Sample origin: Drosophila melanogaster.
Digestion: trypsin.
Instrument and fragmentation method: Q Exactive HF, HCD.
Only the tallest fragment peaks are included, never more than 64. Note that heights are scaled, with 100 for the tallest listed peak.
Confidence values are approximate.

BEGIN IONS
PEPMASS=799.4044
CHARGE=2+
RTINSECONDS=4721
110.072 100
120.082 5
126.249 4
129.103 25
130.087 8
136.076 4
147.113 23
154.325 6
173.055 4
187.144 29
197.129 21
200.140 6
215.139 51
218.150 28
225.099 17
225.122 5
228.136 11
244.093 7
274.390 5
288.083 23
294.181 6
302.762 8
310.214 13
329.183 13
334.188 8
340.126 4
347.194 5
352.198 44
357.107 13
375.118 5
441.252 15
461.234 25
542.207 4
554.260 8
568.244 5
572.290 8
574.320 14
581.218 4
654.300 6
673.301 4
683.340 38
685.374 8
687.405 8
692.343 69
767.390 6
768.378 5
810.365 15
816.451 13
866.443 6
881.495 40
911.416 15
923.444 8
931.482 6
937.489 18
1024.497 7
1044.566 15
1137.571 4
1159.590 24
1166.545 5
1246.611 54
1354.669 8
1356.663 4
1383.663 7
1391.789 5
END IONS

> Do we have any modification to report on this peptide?
The answer is no.

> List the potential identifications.
TLHSDLDELLNEAK
Est. probability: 0.99

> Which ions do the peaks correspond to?
| m/z | ion |
|---|---|
| 110.072 | imm H |
| 129.103 | y1-H2O |
| 130.087 | y1-NH3 |
| 147.113 | y1 |
| 187.144 | a2 |
| 197.129 | b2-H2O |
| 200.140 | y2-H2O |
| 215.139 | b2 |
| 218.150 | y2 |
| 225.099 | int HS |
| 228.136 | int LN |
| 244.093 | int NE |
| 329.183 | y3-H2O |
| 334.188 | b3-H2O |
| 340.126 | int HSD |
| 347.194 | y3 |
| 352.198 | b3 |
| 461.234 | y4 |
| 554.260 | b5 |
| 574.320 | y5 |
| 683.340 | y12-H2O^2 |
| 687.405 | y6 |
| 692.343 | y12^2 |
| 816.451 | y7 |
| 911.416 | b8 |
| 931.482 | y8 |
| 1024.497 | b9 |
| 1044.566 | y9 |
| 1137.571 | b10 |
| 1159.590 | y10 |
| 1246.611 | y11 |
| 1383.663 | y12 |

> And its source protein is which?
Myosin heavy chain, muscle (Mhc, P05661), residues 1735 to 1748; number of other genes with the same peptide: 1.

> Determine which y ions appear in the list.
y1, y2, y3, y4, y5, y6, y7, y8, y9, y10, y11 and y12.